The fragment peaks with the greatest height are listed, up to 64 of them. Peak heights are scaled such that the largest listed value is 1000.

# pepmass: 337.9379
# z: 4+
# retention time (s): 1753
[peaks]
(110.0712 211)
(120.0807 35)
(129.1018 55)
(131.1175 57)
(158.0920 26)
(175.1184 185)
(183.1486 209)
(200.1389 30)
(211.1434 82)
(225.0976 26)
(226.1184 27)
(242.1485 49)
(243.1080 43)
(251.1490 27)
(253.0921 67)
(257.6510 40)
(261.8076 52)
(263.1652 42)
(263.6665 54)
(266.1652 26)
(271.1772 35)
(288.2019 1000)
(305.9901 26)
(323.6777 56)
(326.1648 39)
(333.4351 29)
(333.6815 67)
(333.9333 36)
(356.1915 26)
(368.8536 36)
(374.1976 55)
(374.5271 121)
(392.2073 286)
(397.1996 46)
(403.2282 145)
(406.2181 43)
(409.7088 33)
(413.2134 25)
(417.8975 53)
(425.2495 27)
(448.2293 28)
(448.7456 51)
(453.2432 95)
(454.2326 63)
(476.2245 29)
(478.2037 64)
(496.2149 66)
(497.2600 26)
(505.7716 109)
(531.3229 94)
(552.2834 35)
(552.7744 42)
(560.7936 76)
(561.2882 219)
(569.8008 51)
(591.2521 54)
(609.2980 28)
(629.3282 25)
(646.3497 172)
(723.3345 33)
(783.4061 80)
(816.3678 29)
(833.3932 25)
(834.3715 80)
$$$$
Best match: PLQNLHDKDLR
ID confidence: 99%
Modified residues: none
Calculated monoisotopic mass: 1347.7259 Da
Bonds covered: 10 of 10
Precursor neutral mass: 1347.722 Da
Stretches of unproven order: none
Peaks accounted for: 110.0712 is immonium H; 158.0920 is y1-NH3; 175.1184 is y1; 183.1486 is a2; 211.1434 is b2; 225.0976 is HD-CO internal; 242.1485 is LQ internal; 243.1080 is QN internal; 251.1490 is LH internal; 253.0921 is HD internal; 257.6510 is y4-NH3 2+; 261.8076 is y6 3+; 266.1652 is y4 2+; 271.1772 is y2-NH3; 288.2019 is y2; 323.6777 is y5 2+; 333.4351 is precursor-H2O 4+; 333.6815 is precursor-NH3 4+; 333.9333 is precursor-NH3 4+ isotope; 356.1915 is LQN internal; 392.2073 is y6 2+; 403.2282 is y3; 409.7088 is b7 2+; 417.8975 is y10 3+; 425.2495 is a4; 448.7456 is y7 2+; 453.2432 is b4; 496.2149 is HDKD internal; 497.2600 is y8-NH3 2+; 505.7716 is y8 2+; 531.3229 is y4; 560.7936 is y9-H2O 2+; 561.2882 is y9-NH3 2+; 569.8008 is y9 2+; 629.3282 is y5-NH3; 646.3497 is y5; 783.4061 is y6

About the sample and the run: Sample origin: Homo sapiens. Fragmentation | HCD.